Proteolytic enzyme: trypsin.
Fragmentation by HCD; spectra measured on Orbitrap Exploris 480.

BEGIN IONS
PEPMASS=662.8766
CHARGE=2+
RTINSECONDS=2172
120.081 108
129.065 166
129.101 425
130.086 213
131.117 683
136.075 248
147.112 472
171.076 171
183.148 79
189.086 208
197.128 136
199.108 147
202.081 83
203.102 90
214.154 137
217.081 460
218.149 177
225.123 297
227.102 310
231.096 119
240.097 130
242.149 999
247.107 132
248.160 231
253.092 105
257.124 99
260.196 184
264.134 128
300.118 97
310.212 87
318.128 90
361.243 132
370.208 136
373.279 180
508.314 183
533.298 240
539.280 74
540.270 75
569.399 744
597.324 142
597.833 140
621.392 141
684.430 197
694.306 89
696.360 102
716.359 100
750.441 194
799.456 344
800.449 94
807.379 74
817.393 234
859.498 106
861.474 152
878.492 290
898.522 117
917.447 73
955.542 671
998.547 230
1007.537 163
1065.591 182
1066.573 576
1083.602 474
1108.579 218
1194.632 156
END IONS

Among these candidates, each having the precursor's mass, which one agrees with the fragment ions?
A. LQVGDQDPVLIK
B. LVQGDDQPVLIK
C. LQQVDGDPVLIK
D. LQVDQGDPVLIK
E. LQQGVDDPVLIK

Pick E, LQQGVDDPVLIK.

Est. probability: 99%
Identified fragments:
147.112  y_1
260.196  y_2
373.279  y_3
569.399  y_5
684.430  y_6
799.456  y_7
898.522  y_8
955.542  y_9
1083.602  y_10
242.149  b_2
370.208  b_3
129.101  y_1-H2O
130.086  y_1-NH3
1065.591  y_10-H2O
1066.573  y_10-NH3
533.298  y_10-H2O++
1194.632  y_11-NH3
597.324  y_11-H2O++
225.123  b_2-NH3
214.154  a_2
197.128  int(PV)
257.124  int(QQ)
310.212  int(PVL)